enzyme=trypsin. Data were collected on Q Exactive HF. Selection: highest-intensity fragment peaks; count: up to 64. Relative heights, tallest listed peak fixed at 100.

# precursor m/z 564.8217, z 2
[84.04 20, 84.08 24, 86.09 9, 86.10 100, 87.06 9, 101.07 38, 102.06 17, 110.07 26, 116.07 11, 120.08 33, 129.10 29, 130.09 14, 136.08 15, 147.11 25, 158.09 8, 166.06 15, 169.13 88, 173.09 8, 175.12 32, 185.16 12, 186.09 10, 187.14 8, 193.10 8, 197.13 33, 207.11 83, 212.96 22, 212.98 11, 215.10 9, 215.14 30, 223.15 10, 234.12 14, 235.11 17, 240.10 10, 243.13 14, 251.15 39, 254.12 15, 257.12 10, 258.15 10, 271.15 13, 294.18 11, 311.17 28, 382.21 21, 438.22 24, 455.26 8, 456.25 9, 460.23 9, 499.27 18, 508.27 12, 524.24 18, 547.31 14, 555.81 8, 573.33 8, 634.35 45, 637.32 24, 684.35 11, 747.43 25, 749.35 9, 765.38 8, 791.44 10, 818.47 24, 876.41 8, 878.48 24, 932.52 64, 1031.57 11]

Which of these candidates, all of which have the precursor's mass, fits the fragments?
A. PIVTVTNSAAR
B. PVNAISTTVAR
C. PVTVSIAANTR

B, peptide PVNAISTTVAR.

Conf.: 99%
Peak assignments:
175.12,y1
547.31,y5
634.35,y6
747.43,y7
818.47,y8
932.52,y9
1031.57,y10
197.13,b2
311.17,b3
382.21,b4
158.09,y1-NH3
169.13,a2
555.81,parent-H2O^2+
86.10,imm L/I
87.06,imm N